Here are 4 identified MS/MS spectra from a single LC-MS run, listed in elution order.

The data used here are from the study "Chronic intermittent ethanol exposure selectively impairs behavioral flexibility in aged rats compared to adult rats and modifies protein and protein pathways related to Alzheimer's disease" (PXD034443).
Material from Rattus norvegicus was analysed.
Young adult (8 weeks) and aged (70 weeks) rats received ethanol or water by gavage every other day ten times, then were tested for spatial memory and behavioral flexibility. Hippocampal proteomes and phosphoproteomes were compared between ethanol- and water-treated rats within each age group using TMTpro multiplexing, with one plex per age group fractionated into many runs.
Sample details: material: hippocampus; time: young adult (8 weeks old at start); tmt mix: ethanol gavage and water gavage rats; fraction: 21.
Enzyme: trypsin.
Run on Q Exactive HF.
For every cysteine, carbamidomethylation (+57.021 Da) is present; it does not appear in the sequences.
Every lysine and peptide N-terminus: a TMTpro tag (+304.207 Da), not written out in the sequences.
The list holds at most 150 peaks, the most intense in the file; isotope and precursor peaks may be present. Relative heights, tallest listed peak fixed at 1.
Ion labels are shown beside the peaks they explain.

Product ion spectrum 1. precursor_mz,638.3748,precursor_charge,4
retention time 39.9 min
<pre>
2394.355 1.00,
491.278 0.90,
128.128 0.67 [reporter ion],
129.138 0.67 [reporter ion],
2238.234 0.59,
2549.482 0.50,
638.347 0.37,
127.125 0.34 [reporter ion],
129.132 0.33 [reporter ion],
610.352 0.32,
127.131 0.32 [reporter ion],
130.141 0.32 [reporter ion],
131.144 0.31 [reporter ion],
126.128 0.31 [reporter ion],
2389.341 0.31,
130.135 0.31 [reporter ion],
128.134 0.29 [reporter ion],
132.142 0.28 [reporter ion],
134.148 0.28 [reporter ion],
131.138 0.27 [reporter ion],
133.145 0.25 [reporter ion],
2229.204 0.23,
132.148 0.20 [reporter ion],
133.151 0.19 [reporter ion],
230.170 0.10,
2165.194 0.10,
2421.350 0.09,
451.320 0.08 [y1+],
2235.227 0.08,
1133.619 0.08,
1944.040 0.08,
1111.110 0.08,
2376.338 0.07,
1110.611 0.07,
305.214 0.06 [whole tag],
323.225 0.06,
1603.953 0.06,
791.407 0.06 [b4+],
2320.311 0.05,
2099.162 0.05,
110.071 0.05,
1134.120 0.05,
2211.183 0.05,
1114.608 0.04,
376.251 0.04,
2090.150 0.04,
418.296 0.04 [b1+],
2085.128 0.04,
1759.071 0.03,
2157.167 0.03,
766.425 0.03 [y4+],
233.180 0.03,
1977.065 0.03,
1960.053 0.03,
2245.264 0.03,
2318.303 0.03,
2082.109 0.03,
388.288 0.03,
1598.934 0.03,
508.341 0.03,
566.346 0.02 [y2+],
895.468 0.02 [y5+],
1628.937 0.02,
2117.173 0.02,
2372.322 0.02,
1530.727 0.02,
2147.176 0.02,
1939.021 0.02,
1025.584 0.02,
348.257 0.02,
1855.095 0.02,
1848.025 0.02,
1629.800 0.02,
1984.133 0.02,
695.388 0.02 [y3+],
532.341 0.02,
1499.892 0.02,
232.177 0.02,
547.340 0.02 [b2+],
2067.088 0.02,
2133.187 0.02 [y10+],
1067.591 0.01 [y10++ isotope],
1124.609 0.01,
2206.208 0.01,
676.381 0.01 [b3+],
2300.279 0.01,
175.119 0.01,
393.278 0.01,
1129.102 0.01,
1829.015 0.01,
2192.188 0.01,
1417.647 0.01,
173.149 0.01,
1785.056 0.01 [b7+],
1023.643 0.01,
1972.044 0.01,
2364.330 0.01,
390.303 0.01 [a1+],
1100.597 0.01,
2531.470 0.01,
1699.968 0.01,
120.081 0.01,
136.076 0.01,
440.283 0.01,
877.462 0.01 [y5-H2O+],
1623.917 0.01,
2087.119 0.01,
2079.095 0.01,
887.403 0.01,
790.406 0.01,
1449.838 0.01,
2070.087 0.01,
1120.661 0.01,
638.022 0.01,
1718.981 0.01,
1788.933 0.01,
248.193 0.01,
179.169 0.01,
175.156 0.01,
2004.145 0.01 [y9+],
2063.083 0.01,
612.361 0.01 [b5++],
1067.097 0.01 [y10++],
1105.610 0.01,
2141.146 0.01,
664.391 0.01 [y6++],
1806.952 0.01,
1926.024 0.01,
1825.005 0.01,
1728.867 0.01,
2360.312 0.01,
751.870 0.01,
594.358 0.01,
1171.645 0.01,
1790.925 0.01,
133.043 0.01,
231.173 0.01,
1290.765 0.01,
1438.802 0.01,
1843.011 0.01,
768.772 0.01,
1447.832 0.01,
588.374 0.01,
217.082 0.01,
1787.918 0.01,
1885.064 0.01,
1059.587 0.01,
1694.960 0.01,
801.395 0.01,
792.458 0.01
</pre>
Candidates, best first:
1. IEEDKKEAEDK (high, 90%)
Monoisotopic mass: 2549.4695 Da; Precursor error: +0.2 ppm; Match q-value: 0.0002; Observed mass: 2549.470 Da

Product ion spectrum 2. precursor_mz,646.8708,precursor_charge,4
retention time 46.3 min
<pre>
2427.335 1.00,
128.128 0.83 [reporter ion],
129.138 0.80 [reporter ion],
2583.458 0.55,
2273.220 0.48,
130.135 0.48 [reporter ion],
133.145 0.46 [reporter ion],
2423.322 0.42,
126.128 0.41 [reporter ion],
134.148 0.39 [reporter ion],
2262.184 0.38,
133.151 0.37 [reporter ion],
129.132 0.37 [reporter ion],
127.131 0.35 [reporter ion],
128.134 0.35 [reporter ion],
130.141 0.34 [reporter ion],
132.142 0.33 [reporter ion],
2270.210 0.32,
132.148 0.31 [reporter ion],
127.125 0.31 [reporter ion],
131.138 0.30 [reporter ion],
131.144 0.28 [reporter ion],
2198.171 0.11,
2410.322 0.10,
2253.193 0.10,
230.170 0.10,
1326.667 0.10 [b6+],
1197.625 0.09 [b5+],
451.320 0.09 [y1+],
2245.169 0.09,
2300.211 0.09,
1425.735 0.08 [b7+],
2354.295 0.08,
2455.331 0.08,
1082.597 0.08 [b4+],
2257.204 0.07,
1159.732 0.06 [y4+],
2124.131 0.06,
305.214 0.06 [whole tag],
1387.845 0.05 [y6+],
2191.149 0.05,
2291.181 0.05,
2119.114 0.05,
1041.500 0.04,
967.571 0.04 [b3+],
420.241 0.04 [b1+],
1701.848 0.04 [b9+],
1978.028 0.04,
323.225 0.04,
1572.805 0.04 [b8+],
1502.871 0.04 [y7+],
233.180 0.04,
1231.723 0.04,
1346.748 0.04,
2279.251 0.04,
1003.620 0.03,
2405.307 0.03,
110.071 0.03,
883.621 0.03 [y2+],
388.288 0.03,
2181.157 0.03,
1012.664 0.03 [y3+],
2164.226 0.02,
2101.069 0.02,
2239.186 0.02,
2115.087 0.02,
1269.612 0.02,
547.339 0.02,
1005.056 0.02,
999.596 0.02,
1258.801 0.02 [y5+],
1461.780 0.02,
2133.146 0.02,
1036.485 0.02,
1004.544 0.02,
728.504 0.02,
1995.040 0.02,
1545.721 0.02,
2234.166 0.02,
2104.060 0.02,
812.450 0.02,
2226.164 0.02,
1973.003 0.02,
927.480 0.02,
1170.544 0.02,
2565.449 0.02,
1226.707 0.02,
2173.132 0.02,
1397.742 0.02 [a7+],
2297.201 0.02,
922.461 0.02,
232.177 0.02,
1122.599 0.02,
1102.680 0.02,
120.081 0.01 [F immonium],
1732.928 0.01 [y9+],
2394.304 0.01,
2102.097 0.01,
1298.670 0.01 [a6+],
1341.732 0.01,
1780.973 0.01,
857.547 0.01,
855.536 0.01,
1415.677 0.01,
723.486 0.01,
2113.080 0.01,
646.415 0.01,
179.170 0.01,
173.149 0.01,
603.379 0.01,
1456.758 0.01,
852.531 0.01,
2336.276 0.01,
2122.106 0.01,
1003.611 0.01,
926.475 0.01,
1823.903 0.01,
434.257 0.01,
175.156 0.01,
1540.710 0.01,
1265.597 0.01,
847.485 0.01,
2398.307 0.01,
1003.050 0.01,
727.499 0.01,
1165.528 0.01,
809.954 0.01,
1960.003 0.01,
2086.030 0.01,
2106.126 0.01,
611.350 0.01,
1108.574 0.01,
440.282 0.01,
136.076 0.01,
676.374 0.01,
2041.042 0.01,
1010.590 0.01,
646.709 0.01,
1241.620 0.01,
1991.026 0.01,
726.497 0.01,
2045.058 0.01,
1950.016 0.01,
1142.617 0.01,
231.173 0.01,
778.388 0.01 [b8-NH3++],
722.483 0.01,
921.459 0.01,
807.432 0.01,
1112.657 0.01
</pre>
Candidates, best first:
1. DKDDDEVFEKK (high, 90%)
Monoisotopic mass: 2583.4538 Da; Precursor error: +0.1 ppm; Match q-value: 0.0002; Observed mass: 2583.454 Da

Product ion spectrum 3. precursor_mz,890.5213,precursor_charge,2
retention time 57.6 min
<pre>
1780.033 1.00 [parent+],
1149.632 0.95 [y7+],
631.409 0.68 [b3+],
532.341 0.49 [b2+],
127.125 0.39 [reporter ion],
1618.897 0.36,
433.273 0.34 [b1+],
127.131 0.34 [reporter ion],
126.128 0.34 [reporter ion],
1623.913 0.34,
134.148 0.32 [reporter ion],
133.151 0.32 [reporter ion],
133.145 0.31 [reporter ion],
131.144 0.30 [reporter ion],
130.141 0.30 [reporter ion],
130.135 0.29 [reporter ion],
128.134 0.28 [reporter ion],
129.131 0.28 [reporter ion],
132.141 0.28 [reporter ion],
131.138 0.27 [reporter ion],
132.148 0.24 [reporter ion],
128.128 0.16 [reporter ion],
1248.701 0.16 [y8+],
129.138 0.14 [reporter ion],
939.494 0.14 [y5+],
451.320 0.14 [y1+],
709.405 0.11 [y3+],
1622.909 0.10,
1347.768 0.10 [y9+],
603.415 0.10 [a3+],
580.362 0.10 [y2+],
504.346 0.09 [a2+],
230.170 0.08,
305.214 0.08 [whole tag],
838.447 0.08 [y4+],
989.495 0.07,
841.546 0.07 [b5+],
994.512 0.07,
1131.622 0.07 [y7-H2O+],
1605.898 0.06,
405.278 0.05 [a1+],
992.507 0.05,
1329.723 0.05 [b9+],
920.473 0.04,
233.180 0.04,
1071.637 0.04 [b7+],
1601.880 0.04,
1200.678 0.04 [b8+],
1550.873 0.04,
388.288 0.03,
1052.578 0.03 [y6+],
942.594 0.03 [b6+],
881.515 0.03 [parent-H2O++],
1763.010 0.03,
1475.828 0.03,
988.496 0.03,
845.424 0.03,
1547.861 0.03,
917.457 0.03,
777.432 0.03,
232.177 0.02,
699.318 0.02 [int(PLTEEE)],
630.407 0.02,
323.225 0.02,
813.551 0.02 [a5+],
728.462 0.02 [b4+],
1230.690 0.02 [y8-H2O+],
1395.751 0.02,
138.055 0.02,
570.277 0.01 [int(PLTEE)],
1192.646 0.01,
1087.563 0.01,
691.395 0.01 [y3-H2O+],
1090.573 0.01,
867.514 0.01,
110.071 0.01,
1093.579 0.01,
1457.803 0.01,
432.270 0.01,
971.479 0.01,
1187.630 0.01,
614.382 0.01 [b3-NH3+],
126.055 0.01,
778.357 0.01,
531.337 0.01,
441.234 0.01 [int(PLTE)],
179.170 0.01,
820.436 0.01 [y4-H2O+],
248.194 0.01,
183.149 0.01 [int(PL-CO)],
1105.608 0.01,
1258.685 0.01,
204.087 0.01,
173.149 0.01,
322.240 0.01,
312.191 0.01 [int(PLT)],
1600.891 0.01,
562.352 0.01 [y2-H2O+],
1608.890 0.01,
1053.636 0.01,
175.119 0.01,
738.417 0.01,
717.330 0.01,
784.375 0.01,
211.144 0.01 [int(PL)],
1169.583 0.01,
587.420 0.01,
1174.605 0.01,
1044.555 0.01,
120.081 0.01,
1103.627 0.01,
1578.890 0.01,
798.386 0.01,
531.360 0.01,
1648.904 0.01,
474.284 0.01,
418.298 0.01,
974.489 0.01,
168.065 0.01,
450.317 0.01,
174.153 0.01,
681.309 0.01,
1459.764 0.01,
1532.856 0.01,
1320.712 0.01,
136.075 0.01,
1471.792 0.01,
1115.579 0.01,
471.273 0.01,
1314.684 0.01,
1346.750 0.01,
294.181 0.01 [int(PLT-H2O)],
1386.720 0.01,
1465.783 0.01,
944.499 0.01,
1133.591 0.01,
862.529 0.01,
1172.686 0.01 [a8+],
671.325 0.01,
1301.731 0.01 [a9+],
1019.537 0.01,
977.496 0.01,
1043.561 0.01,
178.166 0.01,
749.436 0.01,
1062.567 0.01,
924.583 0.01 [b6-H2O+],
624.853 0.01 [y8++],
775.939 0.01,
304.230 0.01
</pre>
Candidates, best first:
1. QVVPLTEEEK (very high, 99%)
Monoisotopic mass: 1779.0275 Da; Precursor error: +0.3 ppm; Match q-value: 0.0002; Observed mass: 1779.028 Da

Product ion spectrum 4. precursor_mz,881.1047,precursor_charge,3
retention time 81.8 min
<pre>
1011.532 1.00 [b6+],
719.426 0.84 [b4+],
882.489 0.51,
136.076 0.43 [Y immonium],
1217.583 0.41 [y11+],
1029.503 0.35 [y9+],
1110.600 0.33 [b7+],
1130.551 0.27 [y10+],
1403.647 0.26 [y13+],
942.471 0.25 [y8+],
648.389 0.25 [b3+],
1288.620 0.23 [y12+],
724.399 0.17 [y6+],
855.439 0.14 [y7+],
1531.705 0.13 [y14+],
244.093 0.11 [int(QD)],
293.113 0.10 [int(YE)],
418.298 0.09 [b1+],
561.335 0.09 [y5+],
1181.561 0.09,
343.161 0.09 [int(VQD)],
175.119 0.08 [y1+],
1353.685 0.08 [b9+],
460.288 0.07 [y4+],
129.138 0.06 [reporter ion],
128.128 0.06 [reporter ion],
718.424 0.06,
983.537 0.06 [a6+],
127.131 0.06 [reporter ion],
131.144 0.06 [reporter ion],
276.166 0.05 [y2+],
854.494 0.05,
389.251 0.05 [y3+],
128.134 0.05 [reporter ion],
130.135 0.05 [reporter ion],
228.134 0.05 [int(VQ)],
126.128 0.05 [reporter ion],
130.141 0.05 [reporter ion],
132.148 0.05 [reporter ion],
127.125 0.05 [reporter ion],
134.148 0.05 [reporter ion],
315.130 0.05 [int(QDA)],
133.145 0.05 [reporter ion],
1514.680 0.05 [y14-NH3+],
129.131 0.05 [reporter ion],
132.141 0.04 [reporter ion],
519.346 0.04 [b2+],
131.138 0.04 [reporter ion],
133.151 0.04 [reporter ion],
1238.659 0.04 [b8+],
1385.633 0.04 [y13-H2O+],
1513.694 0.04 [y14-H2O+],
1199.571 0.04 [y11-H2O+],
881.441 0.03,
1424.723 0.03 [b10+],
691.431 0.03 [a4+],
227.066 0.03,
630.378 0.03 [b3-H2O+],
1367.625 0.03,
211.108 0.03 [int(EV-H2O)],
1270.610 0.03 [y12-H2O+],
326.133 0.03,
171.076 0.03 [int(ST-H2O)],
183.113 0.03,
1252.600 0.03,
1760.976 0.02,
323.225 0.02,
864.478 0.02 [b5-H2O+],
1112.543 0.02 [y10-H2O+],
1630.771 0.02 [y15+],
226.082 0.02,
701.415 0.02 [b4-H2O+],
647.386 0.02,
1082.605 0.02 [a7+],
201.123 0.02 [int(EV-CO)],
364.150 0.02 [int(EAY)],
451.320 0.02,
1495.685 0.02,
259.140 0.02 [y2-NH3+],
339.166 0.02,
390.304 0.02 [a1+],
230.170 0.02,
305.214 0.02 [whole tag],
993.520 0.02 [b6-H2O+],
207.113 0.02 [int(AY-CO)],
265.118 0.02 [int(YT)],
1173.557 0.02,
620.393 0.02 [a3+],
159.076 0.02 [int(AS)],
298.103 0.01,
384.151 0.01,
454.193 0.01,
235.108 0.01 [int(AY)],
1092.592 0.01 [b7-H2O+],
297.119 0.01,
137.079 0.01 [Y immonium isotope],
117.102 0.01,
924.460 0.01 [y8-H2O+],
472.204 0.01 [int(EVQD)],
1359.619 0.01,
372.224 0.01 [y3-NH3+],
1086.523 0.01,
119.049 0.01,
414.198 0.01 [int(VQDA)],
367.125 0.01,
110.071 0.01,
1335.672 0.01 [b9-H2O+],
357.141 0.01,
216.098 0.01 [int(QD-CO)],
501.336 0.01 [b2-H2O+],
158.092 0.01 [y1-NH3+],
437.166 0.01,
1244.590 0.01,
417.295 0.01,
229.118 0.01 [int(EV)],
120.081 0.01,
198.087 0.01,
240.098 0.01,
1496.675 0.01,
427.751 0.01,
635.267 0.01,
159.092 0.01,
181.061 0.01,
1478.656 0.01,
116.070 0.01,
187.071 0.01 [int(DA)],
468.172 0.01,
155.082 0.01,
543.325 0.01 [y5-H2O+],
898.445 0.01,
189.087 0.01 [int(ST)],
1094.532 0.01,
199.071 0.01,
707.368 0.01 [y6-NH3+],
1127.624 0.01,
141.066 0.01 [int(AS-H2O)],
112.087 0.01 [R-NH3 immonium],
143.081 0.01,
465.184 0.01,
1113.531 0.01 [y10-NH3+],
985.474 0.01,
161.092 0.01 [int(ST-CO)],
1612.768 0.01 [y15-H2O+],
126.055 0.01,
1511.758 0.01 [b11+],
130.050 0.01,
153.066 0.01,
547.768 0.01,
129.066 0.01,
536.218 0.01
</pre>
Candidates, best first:
1. LTEAYEVQDASTSSMYTALTR (very high, 99%)
Monoisotopic mass: 2640.2914 Da; Precursor error: +0.3 ppm; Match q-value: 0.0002; Observed mass: 2640.292 Da